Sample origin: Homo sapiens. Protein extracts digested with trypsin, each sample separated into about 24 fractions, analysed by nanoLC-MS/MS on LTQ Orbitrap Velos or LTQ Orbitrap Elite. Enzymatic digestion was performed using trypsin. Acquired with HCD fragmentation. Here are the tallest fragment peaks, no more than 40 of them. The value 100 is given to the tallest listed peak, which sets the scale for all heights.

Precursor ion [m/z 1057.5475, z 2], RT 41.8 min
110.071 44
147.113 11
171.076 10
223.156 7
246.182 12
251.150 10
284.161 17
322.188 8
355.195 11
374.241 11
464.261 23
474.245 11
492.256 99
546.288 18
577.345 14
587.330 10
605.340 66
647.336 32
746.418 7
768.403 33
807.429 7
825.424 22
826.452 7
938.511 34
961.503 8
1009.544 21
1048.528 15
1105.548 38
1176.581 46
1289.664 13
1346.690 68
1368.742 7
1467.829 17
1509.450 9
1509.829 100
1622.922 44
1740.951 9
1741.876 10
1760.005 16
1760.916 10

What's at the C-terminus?
The residue is lysine (K).

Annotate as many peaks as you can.
| m/z | ion |
|---|---|
| 147.113 | y1 |
| 246.182 | y2 |
| 374.241 | y3 |
| 546.288 | y5 |
| 647.336 | y6 |
| 961.503 | y9 |
| 1048.528 | y10 |
| 1105.548 | y11 |
| 1176.581 | y12 |
| 1289.664 | y13 |
| 1346.690 | y14 |
| 171.076 | b2 |
| 284.161 | b3 |
| 355.195 | b4 |
| 492.256 | b5 |
| 605.340 | b6 |
| 768.403 | b7 |
| 825.424 | b8 |
| 938.511 | b9 |
| 1009.544 | b10 |
| 1741.876 | y17-H2O |
| 474.245 | b5-H2O |
| 587.330 | b6-H2O |
| 464.261 | a5 |
| 577.345 | a6 |
| 223.156 | int HL-CO |
| 251.150 | int HL |
| 322.188 | int IAH |
| 110.071 | immonium H |

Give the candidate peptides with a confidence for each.
(+42.01)-AGIAHLYGIAGSTNVTGDQVK (confidence 99%)

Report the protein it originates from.
Fructose-1,6-bisphosphatase 1 (FBP1, P09467), residues 52 to 72.

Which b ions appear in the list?
b2, b3, b4, b5, b6, b7, b8, b9 and b10.

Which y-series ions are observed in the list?
y1, y2, y3, y5, y6, y9, y10, y11, y12, y13 and y14.

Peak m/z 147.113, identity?
Peak at m/z 147.113, assigned y1: the last residue (K), charge 1+.